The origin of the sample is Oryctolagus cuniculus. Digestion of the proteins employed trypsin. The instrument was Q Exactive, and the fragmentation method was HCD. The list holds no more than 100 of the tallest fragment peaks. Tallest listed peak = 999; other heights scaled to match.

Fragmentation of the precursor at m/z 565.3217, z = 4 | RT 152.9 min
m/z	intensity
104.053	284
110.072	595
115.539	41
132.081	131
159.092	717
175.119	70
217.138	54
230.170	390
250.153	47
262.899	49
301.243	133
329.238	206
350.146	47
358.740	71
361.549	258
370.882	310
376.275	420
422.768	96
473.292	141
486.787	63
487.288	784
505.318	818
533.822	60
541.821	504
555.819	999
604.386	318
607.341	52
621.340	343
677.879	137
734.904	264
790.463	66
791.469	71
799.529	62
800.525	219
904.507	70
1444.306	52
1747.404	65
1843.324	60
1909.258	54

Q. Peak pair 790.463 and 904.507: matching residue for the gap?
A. The separation is 114.044, consistent with asparagine (N) at residue mass 114.043.

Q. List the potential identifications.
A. {"[+229.1629]-K[+229.1629]EQEHMINWVEK[+229.1629]": "99%"}

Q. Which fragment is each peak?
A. 376.275 y_1, 505.318 y_2, 604.386 y_3, 790.463 y_4, 904.507 y_5, 358.740 b_2²⁺, 422.768 b_3²⁺, 487.288 b_4²⁺, 555.819 b_5²⁺, 370.882 b_5³⁺, 621.340 b_6²⁺, 677.879 b_7²⁺, 734.904 b_8²⁺, 104.053 immonium M, 110.072 immonium H, 159.092 immonium W, 230.170 whole tag

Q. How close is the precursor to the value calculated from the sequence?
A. The deviation from the calculated m/z of 565.3197 is +3.5 ppm.